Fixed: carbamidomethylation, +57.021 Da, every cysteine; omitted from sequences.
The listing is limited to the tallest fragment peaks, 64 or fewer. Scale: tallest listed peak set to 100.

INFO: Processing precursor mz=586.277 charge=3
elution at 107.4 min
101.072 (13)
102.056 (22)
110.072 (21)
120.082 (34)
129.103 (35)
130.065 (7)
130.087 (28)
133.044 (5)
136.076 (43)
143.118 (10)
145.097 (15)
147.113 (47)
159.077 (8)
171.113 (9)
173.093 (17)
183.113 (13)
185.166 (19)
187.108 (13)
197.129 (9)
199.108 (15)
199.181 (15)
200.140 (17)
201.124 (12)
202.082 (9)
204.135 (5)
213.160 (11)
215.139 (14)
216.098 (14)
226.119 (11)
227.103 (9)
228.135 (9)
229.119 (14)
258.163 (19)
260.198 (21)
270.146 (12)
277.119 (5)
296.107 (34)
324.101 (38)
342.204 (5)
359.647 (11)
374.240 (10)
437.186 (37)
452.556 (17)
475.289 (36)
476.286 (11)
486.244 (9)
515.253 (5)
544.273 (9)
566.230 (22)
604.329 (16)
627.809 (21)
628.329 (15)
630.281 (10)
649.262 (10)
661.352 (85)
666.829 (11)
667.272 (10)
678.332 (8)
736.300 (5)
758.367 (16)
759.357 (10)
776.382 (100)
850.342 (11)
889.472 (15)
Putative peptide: CYIETSNLDGETNLK, almost certain, 99%
Formula: C73H117N19O29S; Matched intensity: 63%; Bonds covered: 12 of 14; Organism: Homo sapiens; Observed mass: 1755.809 Da; Residues whose order the peaks leave open: C1-Y2, S6-N7
Annotation: 102.056 [immonium E]; 129.103 [y1-H2O]; 130.087 [y1-NH3]; 133.044 [a1]; 136.076 [immonium Y]; 147.113 [y1]; 200.140 [internal NL-CO]; 201.124 [internal LD-CO]; 202.082 [internal SN]; 216.098 [internal TN]; 228.135 [internal NL]; 229.119 [internal LD]; 260.198 [y2]; 296.107 [a2]; 324.101 [b2]; 374.240 [y3]; 437.186 [b3]; 475.289 [y4]; 566.230 [b4]; 604.329 [y5]; 649.262 [b5-H2O]; 661.352 [y6]; 667.272 [b5]; 736.300 [b6-H2O]; 758.367 [y7-H2O]; 759.357 [y7-NH3]; 776.382 [y7]; 850.342 [b7-H2O]; 889.472 [y8]

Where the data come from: Sample: Homo sapiens. Sample details: material: colorectal tissue, microdissected cells (FFPE); clinical group: adenoma. Peptides were fragmented with HCD.